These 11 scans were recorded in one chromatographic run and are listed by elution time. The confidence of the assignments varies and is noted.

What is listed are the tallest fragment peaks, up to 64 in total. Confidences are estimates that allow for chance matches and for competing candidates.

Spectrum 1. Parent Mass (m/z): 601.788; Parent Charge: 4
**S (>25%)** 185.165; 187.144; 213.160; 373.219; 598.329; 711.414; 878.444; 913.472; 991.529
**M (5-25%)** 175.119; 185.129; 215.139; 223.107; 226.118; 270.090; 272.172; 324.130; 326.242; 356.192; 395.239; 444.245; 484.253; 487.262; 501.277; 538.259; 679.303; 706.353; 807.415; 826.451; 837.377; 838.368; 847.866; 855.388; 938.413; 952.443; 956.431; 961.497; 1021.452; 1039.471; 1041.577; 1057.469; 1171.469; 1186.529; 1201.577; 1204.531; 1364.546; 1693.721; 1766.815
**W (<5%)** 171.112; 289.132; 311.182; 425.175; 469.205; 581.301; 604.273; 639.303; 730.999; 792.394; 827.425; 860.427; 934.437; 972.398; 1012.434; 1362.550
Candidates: unassigned
Measured neutral mass: 2403.123 Da
Seems to contain ions of: TLADHTSETTFC[Carbamidomethyl]KSDLPQPTR [z=4] - y1 175.119, b2 215.139, y3 373.219, y4 501.277, b5 538.259, y5 598.329, y6 711.414, b8 855.388, y8 913.472, b9 956.431

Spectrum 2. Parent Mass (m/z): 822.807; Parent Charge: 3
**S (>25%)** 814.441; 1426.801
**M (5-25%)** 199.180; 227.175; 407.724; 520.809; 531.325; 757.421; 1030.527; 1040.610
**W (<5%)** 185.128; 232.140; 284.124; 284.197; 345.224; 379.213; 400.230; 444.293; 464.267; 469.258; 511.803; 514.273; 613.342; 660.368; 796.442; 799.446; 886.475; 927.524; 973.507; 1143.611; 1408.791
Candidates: no peptide assigned
Measured neutral mass: 2465.399 Da

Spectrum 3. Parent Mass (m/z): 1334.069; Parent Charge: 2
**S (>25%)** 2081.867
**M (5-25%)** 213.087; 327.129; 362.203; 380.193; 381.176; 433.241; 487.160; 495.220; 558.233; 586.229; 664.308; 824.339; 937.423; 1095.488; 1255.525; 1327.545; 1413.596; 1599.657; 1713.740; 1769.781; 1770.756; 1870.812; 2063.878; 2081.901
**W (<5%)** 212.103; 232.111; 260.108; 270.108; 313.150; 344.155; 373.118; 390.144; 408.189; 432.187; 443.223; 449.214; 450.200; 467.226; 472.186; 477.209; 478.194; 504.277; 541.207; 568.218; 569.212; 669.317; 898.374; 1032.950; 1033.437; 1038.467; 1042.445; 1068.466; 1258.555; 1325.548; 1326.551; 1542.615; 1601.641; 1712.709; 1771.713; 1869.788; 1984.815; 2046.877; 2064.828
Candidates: {"YPEETERYGSGGSDEFGHLFQDF": 0.45, "anything else": 0.55}
Measured neutral mass: 2666.123 Da
Assignments: [(1599.657, "y15"), (1413.596, "b13"), (1327.545, "b12 M+1"), (1326.551, "b12"), (1542.615, "y14"), (1068.466, "b8"), (1325.548, "prec-NH3++"), (669.317, "y5")]

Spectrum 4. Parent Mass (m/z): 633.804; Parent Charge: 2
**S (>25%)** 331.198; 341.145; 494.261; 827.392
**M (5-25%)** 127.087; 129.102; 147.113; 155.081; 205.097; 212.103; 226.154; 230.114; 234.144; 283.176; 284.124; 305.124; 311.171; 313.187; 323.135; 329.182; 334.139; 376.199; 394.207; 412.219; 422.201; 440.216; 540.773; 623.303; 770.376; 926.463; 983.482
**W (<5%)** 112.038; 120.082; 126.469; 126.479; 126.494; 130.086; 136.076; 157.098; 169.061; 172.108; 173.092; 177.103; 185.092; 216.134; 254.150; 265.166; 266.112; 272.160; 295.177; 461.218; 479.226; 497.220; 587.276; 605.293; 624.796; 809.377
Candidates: no peptide assigned
Measured neutral mass: 1265.593 Da

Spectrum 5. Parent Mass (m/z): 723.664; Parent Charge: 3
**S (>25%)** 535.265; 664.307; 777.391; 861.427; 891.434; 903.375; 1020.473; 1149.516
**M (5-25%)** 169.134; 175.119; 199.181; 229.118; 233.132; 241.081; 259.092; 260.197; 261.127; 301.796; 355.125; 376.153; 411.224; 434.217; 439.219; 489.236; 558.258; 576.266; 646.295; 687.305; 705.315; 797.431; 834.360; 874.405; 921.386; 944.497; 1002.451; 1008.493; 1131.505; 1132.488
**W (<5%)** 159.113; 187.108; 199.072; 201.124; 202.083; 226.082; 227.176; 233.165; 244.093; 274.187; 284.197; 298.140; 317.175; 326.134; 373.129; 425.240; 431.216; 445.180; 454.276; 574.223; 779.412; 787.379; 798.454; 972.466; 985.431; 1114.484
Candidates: none found
Measured neutral mass: 2167.970 Da

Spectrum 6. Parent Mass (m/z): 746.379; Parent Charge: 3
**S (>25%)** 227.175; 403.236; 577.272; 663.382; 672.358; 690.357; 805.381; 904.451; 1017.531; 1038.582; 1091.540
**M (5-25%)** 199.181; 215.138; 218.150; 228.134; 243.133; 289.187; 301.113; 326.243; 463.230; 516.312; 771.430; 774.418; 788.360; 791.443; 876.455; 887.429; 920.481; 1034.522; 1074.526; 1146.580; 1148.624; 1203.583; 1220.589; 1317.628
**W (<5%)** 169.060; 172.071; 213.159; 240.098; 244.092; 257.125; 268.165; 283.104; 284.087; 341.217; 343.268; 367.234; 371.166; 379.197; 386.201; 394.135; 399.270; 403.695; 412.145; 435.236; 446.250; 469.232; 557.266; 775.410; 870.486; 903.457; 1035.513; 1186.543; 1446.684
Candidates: no peptide assigned
Measured neutral mass: 2236.115 Da

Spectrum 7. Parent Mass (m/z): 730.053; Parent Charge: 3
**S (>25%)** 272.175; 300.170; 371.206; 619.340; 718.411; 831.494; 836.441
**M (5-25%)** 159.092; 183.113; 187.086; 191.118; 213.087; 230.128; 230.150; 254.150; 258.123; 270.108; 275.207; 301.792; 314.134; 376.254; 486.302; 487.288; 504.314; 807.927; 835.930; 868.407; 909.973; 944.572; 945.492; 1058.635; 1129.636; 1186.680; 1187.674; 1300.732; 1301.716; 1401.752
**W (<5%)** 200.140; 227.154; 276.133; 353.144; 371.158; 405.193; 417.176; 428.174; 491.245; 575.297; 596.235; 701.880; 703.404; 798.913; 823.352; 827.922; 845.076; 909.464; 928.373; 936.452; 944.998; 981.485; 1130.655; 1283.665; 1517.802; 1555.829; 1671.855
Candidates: none found
Measured neutral mass: 2187.137 Da

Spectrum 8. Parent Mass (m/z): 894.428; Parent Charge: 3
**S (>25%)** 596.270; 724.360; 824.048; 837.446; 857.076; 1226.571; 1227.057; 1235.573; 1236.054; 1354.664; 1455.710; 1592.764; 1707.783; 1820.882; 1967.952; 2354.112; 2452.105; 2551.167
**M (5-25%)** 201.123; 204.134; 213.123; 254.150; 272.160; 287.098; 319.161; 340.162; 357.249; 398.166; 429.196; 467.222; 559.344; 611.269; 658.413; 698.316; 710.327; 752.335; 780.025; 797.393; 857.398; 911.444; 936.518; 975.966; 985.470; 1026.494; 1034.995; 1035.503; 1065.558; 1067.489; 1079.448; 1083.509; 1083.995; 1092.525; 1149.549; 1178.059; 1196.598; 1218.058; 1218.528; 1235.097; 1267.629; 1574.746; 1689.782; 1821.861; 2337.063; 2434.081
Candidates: unknown
Measured neutral mass: 2680.262 Da

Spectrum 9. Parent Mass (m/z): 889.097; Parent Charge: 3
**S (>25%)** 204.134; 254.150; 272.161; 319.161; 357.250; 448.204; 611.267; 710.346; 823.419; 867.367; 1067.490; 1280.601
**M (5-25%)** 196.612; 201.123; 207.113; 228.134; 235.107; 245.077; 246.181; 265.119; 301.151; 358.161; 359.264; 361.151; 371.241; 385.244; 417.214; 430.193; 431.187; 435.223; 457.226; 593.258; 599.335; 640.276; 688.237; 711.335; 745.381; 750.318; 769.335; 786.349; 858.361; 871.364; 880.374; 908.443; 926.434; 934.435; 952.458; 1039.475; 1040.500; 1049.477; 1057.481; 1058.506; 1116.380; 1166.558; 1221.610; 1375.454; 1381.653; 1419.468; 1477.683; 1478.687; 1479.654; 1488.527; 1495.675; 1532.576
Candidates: unidentified
Measured neutral mass: 2664.269 Da

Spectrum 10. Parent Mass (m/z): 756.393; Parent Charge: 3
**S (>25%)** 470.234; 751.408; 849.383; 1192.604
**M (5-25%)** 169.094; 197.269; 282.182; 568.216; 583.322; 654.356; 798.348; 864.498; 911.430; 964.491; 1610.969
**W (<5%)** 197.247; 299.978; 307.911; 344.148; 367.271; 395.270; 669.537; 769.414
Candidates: unknown
Measured neutral mass: 2266.157 Da

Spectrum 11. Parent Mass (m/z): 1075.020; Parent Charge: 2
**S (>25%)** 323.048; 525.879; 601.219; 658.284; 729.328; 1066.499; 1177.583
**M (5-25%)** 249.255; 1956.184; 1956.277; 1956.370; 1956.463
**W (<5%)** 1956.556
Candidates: unidentified
Measured neutral mass: 2148.025 Da

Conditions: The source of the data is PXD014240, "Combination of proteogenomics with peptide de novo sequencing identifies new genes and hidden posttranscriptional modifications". The biological source of the sample is Sordaria macrospora. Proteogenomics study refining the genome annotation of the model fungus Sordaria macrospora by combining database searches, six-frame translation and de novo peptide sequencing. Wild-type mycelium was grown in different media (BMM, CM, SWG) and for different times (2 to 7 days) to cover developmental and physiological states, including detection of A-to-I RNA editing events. Recorded for this sample: strain: R19027 (wild type); genotype: wild type; genome: PRJNA391581; material: mycelium; time: 7 days; medium: BMM liquid medium; method: trypsin digestion, pH 8. Digest: trypsin.